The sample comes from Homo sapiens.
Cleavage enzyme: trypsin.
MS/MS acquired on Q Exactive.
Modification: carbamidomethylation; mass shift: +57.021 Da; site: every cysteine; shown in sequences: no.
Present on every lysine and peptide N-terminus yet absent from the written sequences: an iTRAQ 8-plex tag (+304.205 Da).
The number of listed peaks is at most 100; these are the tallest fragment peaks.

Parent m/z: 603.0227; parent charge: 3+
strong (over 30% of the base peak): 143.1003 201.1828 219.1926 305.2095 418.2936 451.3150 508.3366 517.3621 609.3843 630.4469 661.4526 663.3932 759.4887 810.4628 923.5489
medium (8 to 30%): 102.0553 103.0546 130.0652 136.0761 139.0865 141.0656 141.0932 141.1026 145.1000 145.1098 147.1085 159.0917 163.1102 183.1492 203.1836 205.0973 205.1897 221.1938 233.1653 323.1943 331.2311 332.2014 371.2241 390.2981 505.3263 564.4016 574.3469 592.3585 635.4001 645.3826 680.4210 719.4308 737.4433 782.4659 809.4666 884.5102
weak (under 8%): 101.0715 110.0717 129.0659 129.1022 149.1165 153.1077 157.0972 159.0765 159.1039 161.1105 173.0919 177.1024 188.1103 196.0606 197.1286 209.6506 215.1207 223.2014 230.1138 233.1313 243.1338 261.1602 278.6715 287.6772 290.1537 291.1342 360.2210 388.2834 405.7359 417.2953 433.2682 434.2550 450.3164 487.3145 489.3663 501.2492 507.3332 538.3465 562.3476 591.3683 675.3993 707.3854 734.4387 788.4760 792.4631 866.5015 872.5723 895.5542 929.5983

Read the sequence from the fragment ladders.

Taking the precursor at m/z 603.0227 with its charge of 3+, we get a neutral mass of 1806.046 Da.

In the y series, reading runs from the C-terminus and begins at water plus a proton (19.018):
y1 451.3150: +432.2972 = K(+304.21)
y2 508.3366: +57.0216 = G
y3 609.3843: +101.0477 = T
y4 680.4210: +71.0367 = A
y5 737.4433: +57.0223 = G
y6 884.5102: +147.0669 = F
Going from the last y ion to the whole peptide (MH+): 922.54 = residues not identified by this step

Reading the b ions from the N-terminus, with a proton (1.007) as the start:
b1 418.2936: +417.2863 = L/I with the terminal +304.21
b2 505.3263: +87.0327 = S
b3 592.3585: +87.0322 = S
b4 663.3932: +71.0347 = A
b5 810.4628: +147.0696 = F
b6 923.5489: +113.0861 = L/I

matched_peptide = ISSAFLFGATGK; calculated_mass = 1806.050 Da. These steps cannot tell L from I.

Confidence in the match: 99%
Fragment matches:
* 451.3150 = y1
* 508.3366 = y2
* 609.3843 = y3
* 680.4210 = y4
* 737.4433 = y5
* 884.5102 = y6
* 418.2936 = b1
* 505.3263 = b2
* 592.3585 = b3
* 663.3932 = b4
* 810.4628 = b5
* 923.5489 = b6
* 591.3683 = y3-H2O
* 332.2014 = y4-NH3^2
* 719.4308 = y5-H2O
* 360.2210 = y5-H2O^2
* 866.5015 = y6-H2O
* 487.3145 = b2-H2O
* 574.3469 = b3-H2O
* 645.3826 = b4-H2O
* 390.2981 = a1
* 635.4001 = a4
* 782.4659 = a5
* 895.5542 = a6
* 101.0715 = internal GA-CO
* 129.0659 = internal GA
* 141.0656 = internal SA-H2O
* 159.0765 = internal SA
* 173.0919 = internal AT
* 177.1024 = internal FG-CO
* 205.0973 = internal FG
* 230.1138 = internal GAT
* 233.1653 = internal FL-CO
* 261.1602 = internal FL
* 305.2095 = cleaved tag